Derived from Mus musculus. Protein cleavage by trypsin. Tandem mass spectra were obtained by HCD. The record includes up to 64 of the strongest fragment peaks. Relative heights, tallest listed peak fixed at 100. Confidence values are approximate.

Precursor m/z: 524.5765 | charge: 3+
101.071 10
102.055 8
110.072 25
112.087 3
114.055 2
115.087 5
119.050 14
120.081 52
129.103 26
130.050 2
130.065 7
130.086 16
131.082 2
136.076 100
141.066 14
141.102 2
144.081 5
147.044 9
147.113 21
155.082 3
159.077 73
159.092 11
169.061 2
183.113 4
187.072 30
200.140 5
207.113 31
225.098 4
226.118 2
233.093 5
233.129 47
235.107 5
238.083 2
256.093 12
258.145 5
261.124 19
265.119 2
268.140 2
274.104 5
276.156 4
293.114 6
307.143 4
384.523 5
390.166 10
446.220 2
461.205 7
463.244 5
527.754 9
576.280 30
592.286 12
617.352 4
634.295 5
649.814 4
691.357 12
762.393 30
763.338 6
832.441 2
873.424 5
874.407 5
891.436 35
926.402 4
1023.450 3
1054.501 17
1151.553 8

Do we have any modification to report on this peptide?
Yes. Present: carbamidomethylation on C12.

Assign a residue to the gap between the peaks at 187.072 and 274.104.
Observed 87.032, residue mass 87.032, matched to serine (S).

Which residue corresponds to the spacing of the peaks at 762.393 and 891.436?
gap=129.043; residue=glutamate (E); residue mass=129.043

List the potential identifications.
DASFPYEAVERC(+57.02)K (prob. 0.99)

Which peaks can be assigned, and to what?
102.055 immonium E | 112.087 immonium R-NH3 | 120.081 immonium F | 129.103 y1-H2O | 130.086 y1-NH3 | 136.076 immonium Y | 147.113 y1 | 159.077 a2 | 169.061 b2-H2O | 187.072 b2 | 207.113 int(SF-CO) | 233.129 int(PY-CO) | 235.107 int(SF) | 256.093 b3-H2O | 261.124 int(PY) | 265.119 int(YE-CO) | 274.104 b3 | 293.114 int(YE) | 307.143 y2 | 390.166 int(PYE) | 446.220 y7^2+ | 461.205 int(PYEA) | 463.244 y3 | 527.754 y8^2+ | 576.280 y9^2+ | 592.286 y4 | 649.814 y10^2+ | 691.357 y5 | 762.393 y6 | 873.424 y7-H2O | 874.407 y7-NH3 | 891.436 y7 | 1054.501 y8 | 1151.553 y9

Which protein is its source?
A-kinase anchor protein 1, mitochondrial (Akap1, O08715), residues 149 to 161.

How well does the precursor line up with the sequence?
The error is -0.6 ppm, given a calculated m/z of 524.5768.

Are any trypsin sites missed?
The sequence shows 1: after R11.